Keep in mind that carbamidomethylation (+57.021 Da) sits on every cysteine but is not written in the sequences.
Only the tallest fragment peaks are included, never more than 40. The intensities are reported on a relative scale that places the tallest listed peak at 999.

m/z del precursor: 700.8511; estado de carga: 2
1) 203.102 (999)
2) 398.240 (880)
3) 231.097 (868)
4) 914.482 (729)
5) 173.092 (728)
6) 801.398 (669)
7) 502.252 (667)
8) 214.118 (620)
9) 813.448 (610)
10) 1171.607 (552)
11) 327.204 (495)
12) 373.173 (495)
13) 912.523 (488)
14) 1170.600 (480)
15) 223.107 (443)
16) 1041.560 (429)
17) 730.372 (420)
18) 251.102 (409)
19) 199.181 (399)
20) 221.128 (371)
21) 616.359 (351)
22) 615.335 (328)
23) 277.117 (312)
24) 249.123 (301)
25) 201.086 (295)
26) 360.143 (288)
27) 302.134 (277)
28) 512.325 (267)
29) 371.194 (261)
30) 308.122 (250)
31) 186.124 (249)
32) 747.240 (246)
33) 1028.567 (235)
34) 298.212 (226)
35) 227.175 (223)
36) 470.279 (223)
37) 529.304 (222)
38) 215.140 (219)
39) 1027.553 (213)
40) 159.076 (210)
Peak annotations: {"203.10": "a2", "231.10": "b2", "360.14": "b3", "813.45": "y6", "912.52": "y7", "1041.56": "y8", "1170.60": "y9", "1171.61": "y9+i"}
Best hit: TEEEVIYNLYK, 90%
Chemical formula: C64H97N13O22
Matched intensity: 28%
Bonds covered: 4 of 10
Taxon: Aquifex aeolicus
Precursor neutral mass: 1399.688 Da
Order not shown by the fragments: T1-E2, I6-K11

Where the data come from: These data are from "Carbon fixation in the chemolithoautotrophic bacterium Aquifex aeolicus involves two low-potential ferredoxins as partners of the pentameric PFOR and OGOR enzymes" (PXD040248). Sampled organism(s): Aquifex aeolicus. Enzyme: trypsin. Spectra were recorded on Q Exactive using HCD fragmentation.